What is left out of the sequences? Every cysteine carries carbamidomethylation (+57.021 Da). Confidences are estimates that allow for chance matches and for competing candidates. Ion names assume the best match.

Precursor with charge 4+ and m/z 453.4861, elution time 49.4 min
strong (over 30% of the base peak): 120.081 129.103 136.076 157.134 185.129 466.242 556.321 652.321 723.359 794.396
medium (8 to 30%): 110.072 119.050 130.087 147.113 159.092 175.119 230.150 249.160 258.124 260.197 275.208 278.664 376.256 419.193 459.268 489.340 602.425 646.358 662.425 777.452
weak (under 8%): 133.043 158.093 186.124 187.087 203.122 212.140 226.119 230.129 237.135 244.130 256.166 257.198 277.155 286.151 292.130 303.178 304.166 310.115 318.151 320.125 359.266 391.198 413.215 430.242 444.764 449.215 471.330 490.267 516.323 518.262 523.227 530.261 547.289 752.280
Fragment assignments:
imm H: 110.07
y(1)-H2O: 129.10
y(1)-NH3: 130.09
imm C(cam): 133.04
imm Y: 136.08
y(1): 147.11
a(2): 249.16
y(2)-H2O: 257.20
y(2): 275.21
b(2): 277.16
int. HGD: 310.12
y(3): 376.26
b(3): 391.20
y(4)-H2O: 471.33
y(4): 489.34
b(4): 490.27
y(5): 602.43
y(11)-H2O++: 652.32
Shortlist:
  LYNVHGDCSYILTKK | 99%
PTMs: only the fixed ones; Elemental formula: C81H127N21O24S; Precursor mass error: +3.8 ppm; Cleavages seen: 8 of 14; Protein: Mucin-2 (Muc5b, E9Q5I3); Protein's organism: Mus musculus; Precursor neutral mass: 1809.915 Da

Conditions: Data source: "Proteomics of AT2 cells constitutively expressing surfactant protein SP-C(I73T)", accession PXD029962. Sample species: Mus musculus. Recorded for this sample: strain: C57BL/6J; material: isolated lung alveolar type 2 cells; genotype: wild type (WT/CreERT). Proteins were subjected to digestion with trypsin. Instrument: Q Exactive HF, HCD.